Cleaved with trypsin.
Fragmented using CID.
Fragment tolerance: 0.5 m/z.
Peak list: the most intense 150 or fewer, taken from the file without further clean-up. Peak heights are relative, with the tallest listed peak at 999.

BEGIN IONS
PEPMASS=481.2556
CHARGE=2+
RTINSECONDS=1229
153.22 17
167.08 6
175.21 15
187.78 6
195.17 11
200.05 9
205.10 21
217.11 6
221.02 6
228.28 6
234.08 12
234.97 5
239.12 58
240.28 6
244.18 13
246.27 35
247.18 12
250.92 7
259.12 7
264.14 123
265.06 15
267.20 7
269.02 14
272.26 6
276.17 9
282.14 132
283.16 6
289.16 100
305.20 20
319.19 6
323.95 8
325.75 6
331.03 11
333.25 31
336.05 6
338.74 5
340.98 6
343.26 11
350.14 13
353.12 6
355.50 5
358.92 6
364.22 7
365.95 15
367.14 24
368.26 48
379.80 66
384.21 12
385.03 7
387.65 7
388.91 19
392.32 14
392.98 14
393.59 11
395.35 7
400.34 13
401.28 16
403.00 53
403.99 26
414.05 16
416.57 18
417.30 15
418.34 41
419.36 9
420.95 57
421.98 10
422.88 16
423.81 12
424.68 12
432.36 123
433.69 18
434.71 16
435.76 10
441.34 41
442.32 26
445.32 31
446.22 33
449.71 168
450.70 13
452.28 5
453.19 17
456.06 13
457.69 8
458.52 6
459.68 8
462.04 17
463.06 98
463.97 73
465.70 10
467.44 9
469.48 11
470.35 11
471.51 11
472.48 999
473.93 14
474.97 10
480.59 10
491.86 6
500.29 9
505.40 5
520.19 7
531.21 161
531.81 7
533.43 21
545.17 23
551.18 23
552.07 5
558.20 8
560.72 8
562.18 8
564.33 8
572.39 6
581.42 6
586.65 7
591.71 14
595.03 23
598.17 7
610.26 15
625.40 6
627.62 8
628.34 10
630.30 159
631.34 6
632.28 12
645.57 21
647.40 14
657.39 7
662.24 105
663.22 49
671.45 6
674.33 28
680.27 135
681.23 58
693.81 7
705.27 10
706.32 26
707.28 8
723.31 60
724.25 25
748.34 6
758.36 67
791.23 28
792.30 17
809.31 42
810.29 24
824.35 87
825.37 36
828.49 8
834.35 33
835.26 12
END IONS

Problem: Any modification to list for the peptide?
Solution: Reportable modification: yes; a heavy SILAC label on K8.

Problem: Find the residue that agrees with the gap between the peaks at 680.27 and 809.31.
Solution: That is a gap of 129.04, so it matches glutamate (E) (residue mass 129.04).

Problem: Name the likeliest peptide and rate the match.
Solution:
#1 HTQLAEEK[Label:13C(6)]	0.99

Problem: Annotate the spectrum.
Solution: b2 at 239.12, y2-H2O at 264.14, y2 at 282.14, y5-H2O 2+ at 289.16, b3 at 367.14, p-H2O 2+ at 472.48, b5 at 551.18, b5 13C at 552.07, b6-H2O at 662.24, b6 at 680.27, b6 13C at 681.23, y6-NH3 at 706.32, y6-NH3 13C at 707.28, y6 at 723.31, y6 13C at 724.25, b7-H2O at 791.23, b7 at 809.31, b7 13C at 810.29, y7 at 824.35, y7 13C at 825.37

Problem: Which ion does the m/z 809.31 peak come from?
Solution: m/z: 809.31 | Ion: b7 | Description: the first 7 residues (HTQLAEE), charge 1+

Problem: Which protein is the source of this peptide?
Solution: Myosin-11 (Myh11, O08638), residues 882 to 889.

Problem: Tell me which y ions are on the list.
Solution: y2, y6 and y7.

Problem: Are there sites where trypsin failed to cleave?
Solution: No.